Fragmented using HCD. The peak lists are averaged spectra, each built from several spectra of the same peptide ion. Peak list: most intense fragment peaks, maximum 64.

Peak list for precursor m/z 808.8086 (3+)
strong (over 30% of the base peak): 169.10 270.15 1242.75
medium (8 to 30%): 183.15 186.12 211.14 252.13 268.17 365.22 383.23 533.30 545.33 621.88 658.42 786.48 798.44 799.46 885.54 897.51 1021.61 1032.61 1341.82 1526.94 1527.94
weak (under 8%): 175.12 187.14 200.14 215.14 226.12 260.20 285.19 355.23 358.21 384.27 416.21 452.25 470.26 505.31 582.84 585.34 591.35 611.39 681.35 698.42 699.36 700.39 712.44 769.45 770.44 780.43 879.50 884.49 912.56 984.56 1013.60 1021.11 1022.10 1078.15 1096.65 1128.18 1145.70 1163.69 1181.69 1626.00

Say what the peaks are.
169.10 -> b2+ | 183.15 -> internal PL-CO | 187.14 -> internal TL-CO | 211.14 -> internal PL | 215.14 -> internal TL | 252.13 -> b3-H2O+ | 260.20 -> y2+ | 270.15 -> b3+ | 355.23 -> a4+ | 358.21 -> internal PLF | 365.22 -> b4-H2O+ | 383.23 -> b4+ | 452.25 -> b5-H2O+ | 470.26 -> b5+ | 533.30 -> b11-H2O++ | 545.33 -> y5+ | 582.84 -> b12-H2O++ | 585.34 -> internal PLFVQ | 621.88 -> y11++ | 658.42 -> y6+ | 681.35 -> b8-H2O+ | 698.42 -> internal PLFVQI | 769.45 -> y7-NH3+ | 770.44 -> b15++ | 780.43 -> b9-H2O+ | 786.48 -> y7+ | 798.44 -> b9+ | 879.50 -> b10-H2O+ | 885.54 -> y8+ | 897.51 -> b10+ | 1021.61 -> y19++ | 1022.10 -> y19++ M+1 | 1032.61 -> y9+ | 1078.15 -> y20++ | 1145.70 -> y10+ | 1242.75 -> y11+ | 1341.82 -> y12+

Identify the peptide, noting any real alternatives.
PATLSTGAVVK[Carboxymethyl]VPLFVQIGEVIK - 99%

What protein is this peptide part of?
Elongation factor P (efp, P0A6N4), residues 153 to 175.